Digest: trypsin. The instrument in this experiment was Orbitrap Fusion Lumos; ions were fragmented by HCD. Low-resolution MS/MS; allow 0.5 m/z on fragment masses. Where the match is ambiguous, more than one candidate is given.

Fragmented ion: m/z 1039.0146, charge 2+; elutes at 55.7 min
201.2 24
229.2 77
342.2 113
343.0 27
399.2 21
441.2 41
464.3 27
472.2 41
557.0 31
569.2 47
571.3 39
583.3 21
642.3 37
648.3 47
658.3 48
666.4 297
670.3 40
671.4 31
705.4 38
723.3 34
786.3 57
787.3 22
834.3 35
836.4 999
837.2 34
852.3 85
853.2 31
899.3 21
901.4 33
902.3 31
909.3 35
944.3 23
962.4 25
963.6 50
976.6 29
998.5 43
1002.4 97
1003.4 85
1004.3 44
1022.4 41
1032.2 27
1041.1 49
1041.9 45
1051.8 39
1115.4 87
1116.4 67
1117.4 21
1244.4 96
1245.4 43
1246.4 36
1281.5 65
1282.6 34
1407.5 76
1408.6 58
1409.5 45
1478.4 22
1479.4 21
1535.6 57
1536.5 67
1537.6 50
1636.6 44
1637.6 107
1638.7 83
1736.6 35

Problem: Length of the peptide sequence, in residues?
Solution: Number of residues: 21.

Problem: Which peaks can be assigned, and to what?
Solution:
658.3 → y8+
786.3 → y9+ +Q
901.4 → y10+ +D
1002.4 → y11+ +T
1115.4 → y12+ +I
1244.4 → y13+ +E
1407.5 → y14+ +Y
1535.6 → y16+ +GA
1636.6 → y17+ +T
342.2 → b3+ +DLL
441.2 → b4+ +V
670.3 → b7+ +TGA
962.4 → b9+ +YE
642.3 → a7+
787.3 → y9+ 13C
1116.4 → y12+ 13C
1245.4 → y13+ 13C
1408.6 → y14+ 13C
1536.5 → y16+ 13C

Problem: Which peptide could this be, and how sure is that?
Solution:
1. DLLVTGAYEITDQSGGAGGPR - firm, 99%